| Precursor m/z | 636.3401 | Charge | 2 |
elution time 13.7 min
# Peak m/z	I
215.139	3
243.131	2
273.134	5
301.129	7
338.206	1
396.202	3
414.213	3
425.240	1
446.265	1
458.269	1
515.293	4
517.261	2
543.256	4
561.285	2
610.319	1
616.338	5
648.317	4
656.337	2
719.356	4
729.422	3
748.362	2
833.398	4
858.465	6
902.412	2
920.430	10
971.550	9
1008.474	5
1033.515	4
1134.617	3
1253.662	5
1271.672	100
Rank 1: HYLEITGPVSR
Assignment confidence: near certain
Competing matches: none found
PTMs: none
Chemical formula: C57H90N16O17
Calculated mass: 1270.6670 Da
Mass error: -1.1 ppm
Bond coverage: 7 of 10
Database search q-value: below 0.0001
Protein: NADPH--cytochrome P450 reductase (NCP1, P16603)
Residues: 358-368
Protein's organism: Saccharomyces cerevisiae
Peaks accounted for: 458.269: y4+, 515.293: y5+, 616.338: y6+, 729.422: y7+, 858.465: y8+, 971.550: y9+, 1134.617: y10+, 301.129: b2+, 414.213: b3+, 543.256: b4+, 656.337: b5+, 396.202: b3-H2O+, 273.134: a2+, 1271.672: prec+

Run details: In terms of species, the sample is from Saccharomyces cerevisiae. Vacuoles were isolated from wild-type and vps35 deletion Saccharomyces cerevisiae grown to stationary phase and analysed by label-free proteomics. The aim was to identify retromer cargoes that accumulate in vacuoles when the retromer subunit Vps35 is missing. Sample details: strain: BY4741; material: isolated vacuoles; genotype: wild type; time: stationary phase. Digested with trypsin. MS/MS acquired on timsTOF Pro.